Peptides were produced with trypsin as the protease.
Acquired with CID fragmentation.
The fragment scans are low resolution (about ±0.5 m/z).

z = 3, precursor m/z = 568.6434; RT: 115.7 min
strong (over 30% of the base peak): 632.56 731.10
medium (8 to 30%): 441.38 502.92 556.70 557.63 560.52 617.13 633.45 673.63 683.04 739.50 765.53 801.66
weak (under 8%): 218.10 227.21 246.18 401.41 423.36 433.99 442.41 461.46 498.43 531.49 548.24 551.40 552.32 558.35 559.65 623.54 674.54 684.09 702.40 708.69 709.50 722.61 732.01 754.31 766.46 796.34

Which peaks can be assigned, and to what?
227.21 = b(2); 401.41 = y(3); 423.36 = b(4)-18; 433.99 = y(7)^2; 441.38 = b(4); 442.41 = b(4) iso1; 498.43 = y(8)^2; 531.49 = y(4)-17; 632.56 = y(11)^2; 683.04 = y(12)^2; 709.50 = b(7); 739.50 = y(13)^2; 765.53 = y(6) or b(14)^2

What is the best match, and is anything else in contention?
LLLTPGNETGC[Carbamidomethyl]FLIR (confidence 99%)